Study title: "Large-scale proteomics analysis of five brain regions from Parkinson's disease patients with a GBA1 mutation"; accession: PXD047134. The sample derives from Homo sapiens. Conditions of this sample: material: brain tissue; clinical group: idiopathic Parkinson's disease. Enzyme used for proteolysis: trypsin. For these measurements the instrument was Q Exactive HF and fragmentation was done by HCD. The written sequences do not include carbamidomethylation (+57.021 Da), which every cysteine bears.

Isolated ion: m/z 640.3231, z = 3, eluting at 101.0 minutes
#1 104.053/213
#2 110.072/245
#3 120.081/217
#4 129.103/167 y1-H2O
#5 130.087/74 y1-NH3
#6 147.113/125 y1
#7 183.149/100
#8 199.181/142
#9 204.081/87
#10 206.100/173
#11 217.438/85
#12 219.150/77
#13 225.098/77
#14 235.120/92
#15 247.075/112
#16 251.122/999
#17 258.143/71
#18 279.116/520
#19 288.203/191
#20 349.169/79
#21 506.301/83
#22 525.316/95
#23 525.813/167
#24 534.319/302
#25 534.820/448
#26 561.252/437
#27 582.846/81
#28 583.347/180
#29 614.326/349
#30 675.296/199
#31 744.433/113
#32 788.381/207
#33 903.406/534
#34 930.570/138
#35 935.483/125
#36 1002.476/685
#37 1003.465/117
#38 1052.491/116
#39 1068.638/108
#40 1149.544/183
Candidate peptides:
  NTVCVNVELTAEQWKK (low)
  CADPVHGPQNVEIVDIR (very low)
The fragments do not clearly separate these candidates.
Measured neutral mass: 1917.947 Da